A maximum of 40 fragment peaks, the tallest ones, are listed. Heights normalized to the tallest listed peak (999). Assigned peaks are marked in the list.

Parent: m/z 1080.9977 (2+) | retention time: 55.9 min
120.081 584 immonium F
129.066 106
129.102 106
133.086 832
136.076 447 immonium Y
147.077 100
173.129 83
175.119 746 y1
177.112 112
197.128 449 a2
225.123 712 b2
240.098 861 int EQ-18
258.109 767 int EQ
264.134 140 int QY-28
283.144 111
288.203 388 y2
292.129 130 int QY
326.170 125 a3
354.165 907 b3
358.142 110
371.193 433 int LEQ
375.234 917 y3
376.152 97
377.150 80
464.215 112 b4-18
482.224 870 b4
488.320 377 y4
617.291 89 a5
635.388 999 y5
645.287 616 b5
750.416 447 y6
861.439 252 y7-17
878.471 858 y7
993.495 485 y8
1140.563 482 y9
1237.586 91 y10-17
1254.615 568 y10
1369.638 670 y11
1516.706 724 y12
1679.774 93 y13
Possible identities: {"(pyro)-QLEQYFDNFDQDFLSLR": 0.99}
Modifications: cyclisation to pyroglutamate on the N-terminus | Chemical formula: C99H137N23O32 | Calculated monoisotopic mass: 2159.9800 Da | Error: +0.4 ppm | Share of listed intensity explained: 90% | Cleavages seen: 15 of 16 | Protein's organism: Plasmodium falciparum | Precursor neutral mass: 2159.981 Da

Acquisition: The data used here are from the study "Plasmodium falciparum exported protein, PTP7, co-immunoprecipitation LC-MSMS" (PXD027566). Species of origin: Plasmodium falciparum 3D7. Sample conditions: material: infected red blood cells, mid-trophozoite stage; genotype: PTP7-GFP endogenous tag; treatment: GFP-Trap pull-down of PTP7-GFP; time: mid-trophozoite stage; medium: RPMI 1640 with human serum and AlbuMAX II, human red blood cells; extract: co-immunoprecipitation eluate (GFP-Trap). The digest was prepared with trypsin. Spectra were acquired on Q Exactive HF.